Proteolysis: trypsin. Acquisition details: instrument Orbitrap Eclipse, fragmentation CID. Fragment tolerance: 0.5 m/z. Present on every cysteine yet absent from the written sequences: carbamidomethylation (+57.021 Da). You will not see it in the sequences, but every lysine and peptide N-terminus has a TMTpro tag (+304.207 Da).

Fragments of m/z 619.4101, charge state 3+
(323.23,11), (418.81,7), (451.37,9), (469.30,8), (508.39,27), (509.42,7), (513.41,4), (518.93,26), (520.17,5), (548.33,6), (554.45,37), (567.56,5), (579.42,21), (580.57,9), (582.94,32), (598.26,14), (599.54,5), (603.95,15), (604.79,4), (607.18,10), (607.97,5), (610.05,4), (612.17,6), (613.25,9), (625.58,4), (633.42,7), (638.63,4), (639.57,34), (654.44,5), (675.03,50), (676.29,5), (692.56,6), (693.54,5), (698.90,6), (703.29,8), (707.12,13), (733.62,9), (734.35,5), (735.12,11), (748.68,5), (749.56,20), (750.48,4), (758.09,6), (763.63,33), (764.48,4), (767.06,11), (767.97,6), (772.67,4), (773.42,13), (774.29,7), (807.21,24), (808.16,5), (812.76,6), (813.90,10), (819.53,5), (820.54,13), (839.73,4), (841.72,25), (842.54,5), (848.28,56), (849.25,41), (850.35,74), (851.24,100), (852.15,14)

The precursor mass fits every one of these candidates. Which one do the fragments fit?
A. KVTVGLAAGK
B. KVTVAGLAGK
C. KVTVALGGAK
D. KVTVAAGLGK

Best fit: B
A count of matched b and y ions gives 12 for A, 14 for B, 10 for C and 10 for D.

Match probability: 99%
Assigned peaks: 675.03 (b8(2+)) | 554.45 (b5(2+)) | 639.57 (b7(2+)) | 582.94 (b6(2+)) | 508.39 (y2) | 518.93 (b4(2+)) | 579.42 (y3) | 749.56 (y5) | 820.54 (y6) | 580.57 (y3 iso1) | 451.37 (y1) | 509.42 (y2 iso1) | 692.56 (y4) | 750.48 (y5 iso1)